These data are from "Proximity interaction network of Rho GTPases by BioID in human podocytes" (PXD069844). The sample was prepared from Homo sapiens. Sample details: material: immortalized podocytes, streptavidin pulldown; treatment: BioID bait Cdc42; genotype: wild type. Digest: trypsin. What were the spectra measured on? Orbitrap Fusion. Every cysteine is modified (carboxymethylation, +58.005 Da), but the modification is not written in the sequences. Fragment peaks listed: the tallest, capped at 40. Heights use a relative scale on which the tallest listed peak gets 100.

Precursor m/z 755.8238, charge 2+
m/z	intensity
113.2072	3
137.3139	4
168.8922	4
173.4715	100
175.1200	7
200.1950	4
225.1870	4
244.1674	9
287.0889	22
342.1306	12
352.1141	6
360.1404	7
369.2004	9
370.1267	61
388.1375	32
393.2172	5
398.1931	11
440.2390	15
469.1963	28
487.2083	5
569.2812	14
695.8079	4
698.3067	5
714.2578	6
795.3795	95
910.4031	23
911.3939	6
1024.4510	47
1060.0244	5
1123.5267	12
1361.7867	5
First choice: (+27.99)-EETVNDPEEAGHR
Conf.: high
Modifications: formylation on the N-terminus; Formula: C60H91N19O27; Explained intensity: 70%; Bond coverage: 9 of 12; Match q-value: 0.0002; Taxon: Homo sapiens; Precursor neutral mass: 1509.633 Da; Residues the ladder does not order: E1-E2, P7-E8, G11-H12
Peak labels:
y7+: 795.3795
b3-H2O+: 370.1267
y9+: 1024.4510
b3+: 388.1375
b4-H2O+: 469.1963
y8+: 910.4031
b2+: 287.0889
y4+: 440.2390
y5+: 569.2812
internal DPE: 342.1306
y10+: 1123.5267
y7++: 398.1931
y3+: 369.2004
a3+: 360.1404
y1+: 175.1200
b4+: 487.2083